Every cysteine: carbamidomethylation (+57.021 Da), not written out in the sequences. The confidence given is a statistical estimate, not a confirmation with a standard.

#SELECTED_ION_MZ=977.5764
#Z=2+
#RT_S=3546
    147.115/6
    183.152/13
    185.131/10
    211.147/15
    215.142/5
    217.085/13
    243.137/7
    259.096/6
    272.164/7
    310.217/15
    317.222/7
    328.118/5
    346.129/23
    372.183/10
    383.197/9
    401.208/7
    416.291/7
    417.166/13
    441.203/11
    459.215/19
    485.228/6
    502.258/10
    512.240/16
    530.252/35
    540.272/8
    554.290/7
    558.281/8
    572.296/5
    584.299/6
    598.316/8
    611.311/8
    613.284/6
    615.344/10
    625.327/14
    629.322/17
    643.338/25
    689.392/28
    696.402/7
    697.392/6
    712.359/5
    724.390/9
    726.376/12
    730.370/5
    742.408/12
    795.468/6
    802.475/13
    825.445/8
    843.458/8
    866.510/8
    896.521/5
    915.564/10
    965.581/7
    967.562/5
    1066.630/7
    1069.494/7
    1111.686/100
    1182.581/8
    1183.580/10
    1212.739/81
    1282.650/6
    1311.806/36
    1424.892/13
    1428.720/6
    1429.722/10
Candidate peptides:
* LASEELVTPVLIGSEVAVK (99%)
Precursor mass error: +17.8 ppm
Intensity explained: 72%
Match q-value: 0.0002
Source protein: Phosphate acetyltransferase (pta, A0AAW9JQK3)
Taxon: Carnobacterium maltaromaticum
Residues the ladder does not order: L1-A2, P9-V10, G13-E15, A17-V18
Assignments: {"y1": 147.115, "y3": 317.222, "y4": 416.291, "y7": 689.392, "y8": 802.475, "y9": 915.564, "y11": 1111.686, "y12": 1212.739, "y13": 1311.806, "y14": 1424.892, "b2": 185.131, "b3": 272.164, "b4": 401.208, "b5": 530.252, "b6": 643.338, "b7": 742.408, "b8": 843.458, "y6-NH3": 615.344, "b4-H2O": 383.197, "b5-H2O": 512.240, "b6-H2O": 625.327, "b7-H2O": 724.390, "b8-H2O": 825.445, "a5": 502.258, "EL-CO internal": 215.142, "SE internal": 217.085, "EL internal": 243.137, "EE internal": 259.096, "PVL internal": 310.217, "SEE-H2O internal": 328.118, "SEE internal": 346.129, "EEL internal": 372.183, "ASEE internal": 417.166, "SEEL internal": 459.215}

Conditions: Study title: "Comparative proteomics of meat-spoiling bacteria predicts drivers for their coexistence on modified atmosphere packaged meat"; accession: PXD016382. Recorded for this sample: material: bacterial cells; medium: meat simulation medium; time: exponential growth phase. Protease: trypsin. Acquisition details: instrument Q Exactive HF-X, fragmentation HCD.